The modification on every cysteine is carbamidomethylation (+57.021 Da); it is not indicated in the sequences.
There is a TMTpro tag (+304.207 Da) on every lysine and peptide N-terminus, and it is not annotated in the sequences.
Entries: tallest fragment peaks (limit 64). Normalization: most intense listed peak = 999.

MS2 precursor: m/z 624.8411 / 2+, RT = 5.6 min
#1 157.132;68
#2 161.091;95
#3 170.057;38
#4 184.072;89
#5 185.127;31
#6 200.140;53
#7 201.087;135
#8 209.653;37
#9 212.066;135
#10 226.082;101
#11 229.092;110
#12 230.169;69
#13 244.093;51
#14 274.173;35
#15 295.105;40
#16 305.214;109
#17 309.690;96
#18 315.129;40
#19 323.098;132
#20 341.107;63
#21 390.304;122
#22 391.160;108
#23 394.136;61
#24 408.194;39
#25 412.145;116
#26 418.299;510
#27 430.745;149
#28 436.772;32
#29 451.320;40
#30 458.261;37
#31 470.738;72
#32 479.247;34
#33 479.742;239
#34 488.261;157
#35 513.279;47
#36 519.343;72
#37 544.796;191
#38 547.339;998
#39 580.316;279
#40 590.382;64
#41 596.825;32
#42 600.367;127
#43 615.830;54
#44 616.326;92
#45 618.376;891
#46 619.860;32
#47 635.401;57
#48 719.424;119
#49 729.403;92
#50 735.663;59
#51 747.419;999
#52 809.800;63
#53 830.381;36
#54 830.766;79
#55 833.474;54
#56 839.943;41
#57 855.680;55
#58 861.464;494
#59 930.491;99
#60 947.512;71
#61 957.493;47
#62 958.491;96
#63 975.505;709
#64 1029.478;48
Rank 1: LEAENNLAA
Conf.: near certain, 99%
Modified residues: only the fixed ones | Theoretical neutral mass: 1247.6682 Da | Cleavages seen: 7 of 8 | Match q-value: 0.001 | Source protein: Glial fibrillary acidic protein (GFAP, P14136) | Species: Homo sapiens | Measured neutral mass: 1247.668 Da | Cleavage: one end was not made by the enzyme | Order not shown by the fragments: none
Marked peaks:
mz,ion
161.091,y2
274.173,y3
418.299,b1
547.339,b2
618.376,b3
747.419,b4
861.464,b5
975.505,b6
600.367,b3-H2O
729.403,b4-H2O
957.493,b6-H2O
390.304,a1
519.343,a2
590.382,a3
719.424,a4
947.512,a6
615.830,p-H2O^2
616.326,p-NH3^2
157.132,int. LA-CO
185.127,int. LA
201.087,int. EA
226.082,int. EN-H2O
229.092,int. NN
244.093,int. EN
315.129,int. AEN
305.214,intact tag

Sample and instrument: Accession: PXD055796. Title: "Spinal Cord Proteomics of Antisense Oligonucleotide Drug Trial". Species of origin: Homo sapiens. Experimental condition: run type: fraction series; material: spinal cord tissue; extract: high-pH reversed-phase peptide fraction; fraction: 43. The protease here was trypsin. MS instrument: Orbitrap Astral | fragmentation: HCD.